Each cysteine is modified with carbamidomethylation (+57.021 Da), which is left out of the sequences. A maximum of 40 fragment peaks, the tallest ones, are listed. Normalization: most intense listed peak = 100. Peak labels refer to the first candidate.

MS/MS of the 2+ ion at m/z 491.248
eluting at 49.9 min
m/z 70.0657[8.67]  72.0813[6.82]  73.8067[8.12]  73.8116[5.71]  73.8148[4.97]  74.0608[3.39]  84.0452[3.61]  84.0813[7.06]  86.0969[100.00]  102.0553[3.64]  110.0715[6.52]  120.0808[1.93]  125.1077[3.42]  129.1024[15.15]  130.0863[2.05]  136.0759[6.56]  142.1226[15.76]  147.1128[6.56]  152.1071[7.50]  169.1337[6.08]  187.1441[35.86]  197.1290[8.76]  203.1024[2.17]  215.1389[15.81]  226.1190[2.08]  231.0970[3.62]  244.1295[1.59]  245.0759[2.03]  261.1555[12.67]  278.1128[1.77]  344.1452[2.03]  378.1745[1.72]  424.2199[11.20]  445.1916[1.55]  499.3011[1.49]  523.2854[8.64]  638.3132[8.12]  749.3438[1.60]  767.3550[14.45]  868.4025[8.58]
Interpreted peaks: y1 147.11; y2 261.16; y3 424.22; y4 523.29; y5 638.31; y6 767.36; y7 868.40; b2 215.14; y1-H2O 129.10; y1-NH3 130.09; y2-NH3 244.13; y6-H2O 749.34; b2-H2O 197.13; a2 187.14; internal-TE-CO 203.10; internal-TE 231.10; internal-ED 245.08; internal-YN 278.11; internal-EDV 344.15; internal-TEDV 445.19; imm. V 72.08; imm. T 74.06; imm. E-H2O 84.05; imm. K-NH3 84.08; imm. L/I 86.10; imm. E 102.06; imm. Y 136.08
Shortlist:
* LTEDVYNK: almost certain
PTMs: none
Monoisotopic mass: 980.4815 Da
Intensity explained: 80%
Precursor neutral mass: 980.481 Da
Residues the ladder does not order: none

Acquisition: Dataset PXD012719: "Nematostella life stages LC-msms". The sample derives from Nematostella vectensis. The digesting enzyme was trypsin. Acquisition details: instrument Q Exactive, fragmentation HCD.